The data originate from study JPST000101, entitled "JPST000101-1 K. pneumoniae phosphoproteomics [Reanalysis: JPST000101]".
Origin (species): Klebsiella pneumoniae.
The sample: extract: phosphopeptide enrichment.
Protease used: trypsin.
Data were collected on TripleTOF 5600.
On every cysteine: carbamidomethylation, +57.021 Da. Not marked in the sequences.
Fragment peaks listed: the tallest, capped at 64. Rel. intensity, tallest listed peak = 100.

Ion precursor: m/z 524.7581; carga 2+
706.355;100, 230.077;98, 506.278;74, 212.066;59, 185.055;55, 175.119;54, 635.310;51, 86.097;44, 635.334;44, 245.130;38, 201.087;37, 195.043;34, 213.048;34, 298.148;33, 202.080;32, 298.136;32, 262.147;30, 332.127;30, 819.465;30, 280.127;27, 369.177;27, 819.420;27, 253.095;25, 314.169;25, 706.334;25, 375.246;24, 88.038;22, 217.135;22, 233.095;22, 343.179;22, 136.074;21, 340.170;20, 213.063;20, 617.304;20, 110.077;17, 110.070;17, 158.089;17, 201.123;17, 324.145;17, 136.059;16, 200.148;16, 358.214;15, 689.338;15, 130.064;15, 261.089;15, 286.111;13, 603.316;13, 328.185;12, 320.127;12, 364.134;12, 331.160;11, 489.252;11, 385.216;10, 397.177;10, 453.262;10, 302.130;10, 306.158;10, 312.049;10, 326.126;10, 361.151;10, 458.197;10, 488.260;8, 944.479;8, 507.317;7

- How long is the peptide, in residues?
  The peptide has 9 residues.

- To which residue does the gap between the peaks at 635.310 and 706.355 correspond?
  Subtraction gives 71.045, which matches the residue mass of alanine (A) (71.037).

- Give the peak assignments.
  y1 175.119; y2 262.147; y4 506.278; y5 635.310; y6 706.355; b2 230.077; y1-NH3 158.089; y3-NH3 358.214; y4-H2O 488.260; y4-NH3 489.252; y4-NH3(2+) 245.130; y5-H2O 617.304; y6-NH3 689.338; b2-H2O 212.066; b2-NH3 213.048; b4-NH3 397.177; a1 88.038; a2 202.080; internal-AE 201.087; internal-IS 201.123; internal-EM-CO 233.095; internal-EM 261.089; internal-LAE 314.169; internal-AEM 332.127; imm. L/I 86.097

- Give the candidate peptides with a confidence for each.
  DNLAEMISR
P(correct): 0.99

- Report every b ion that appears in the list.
  b2.